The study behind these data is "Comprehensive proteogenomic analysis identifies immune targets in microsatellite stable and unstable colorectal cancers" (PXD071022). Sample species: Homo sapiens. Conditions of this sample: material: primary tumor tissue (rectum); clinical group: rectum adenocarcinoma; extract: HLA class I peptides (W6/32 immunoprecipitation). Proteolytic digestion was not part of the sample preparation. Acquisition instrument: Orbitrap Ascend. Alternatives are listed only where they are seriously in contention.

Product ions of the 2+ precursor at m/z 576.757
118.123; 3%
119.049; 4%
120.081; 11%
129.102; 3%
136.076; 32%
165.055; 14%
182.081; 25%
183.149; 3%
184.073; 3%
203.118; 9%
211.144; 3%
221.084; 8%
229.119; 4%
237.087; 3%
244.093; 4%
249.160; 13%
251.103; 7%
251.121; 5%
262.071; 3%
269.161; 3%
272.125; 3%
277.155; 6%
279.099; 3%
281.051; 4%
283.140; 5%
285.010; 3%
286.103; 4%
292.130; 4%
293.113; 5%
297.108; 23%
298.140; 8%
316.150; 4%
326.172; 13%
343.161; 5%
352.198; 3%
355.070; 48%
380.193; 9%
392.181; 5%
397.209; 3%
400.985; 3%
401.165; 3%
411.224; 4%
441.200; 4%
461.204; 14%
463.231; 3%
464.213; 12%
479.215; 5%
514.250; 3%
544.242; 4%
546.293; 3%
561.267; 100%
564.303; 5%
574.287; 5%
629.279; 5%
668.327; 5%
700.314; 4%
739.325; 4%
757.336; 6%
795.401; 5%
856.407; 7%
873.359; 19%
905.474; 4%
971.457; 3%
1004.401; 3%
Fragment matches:
mz,ion
136.076,immonium Y
182.081,y1
244.093,internal-DAG
272.125,internal-GVD
279.099,y2-H2O
286.103,b3-H2O
297.108,y2
326.172,internal-DPL
343.161,internal-DAGV
397.209,internal-PLDA
401.165,b4
441.200,internal-DPLD
514.250,b5
629.279,b6
700.314,b7
739.325,b8-H2O
757.336,b8
856.407,b9
Rank 1: STDPLDAGVDY
Match confidence: 99%
Matched intensity: 27%
Bonds covered: 7 of 10
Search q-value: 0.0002